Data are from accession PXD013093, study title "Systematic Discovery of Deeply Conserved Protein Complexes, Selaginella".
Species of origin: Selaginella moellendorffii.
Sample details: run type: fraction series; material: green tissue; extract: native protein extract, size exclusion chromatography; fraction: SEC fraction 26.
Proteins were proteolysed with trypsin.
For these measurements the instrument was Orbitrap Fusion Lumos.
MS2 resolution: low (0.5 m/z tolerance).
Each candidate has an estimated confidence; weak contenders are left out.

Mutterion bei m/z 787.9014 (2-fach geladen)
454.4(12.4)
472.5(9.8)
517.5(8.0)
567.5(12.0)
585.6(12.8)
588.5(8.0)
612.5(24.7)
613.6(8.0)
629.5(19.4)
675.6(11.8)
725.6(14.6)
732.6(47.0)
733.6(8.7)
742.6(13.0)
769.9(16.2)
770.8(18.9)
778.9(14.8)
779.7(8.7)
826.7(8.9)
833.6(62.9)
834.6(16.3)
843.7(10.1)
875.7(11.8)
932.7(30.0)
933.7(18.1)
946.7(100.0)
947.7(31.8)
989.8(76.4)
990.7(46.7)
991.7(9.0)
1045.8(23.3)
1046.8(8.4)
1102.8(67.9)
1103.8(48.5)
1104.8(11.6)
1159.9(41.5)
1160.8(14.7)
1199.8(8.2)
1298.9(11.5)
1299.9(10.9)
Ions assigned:
y5	588.5
y6	675.6
y7	732.6
y8	833.6
y9	946.7
y10	1045.8
y11	1159.9
b6	629.5
b7	742.6
b8	843.7
b6-NH3	612.5
b7-NH3	725.6
b8-NH3	826.7
precursor-H2O++	778.9
b6-NH3 M+1	613.6
y7 M+1	733.6
y8 M+1	834.6
y9 M+1	947.7
y10 M+1	1046.8
y11 M+1	1160.8
Putative peptide: MGNINVLTGSNGEIR
Confidence: confident, 99%
Calculated monoisotopic mass: 1573.7882 Da
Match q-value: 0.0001
Measured neutral mass: 1573.788 Da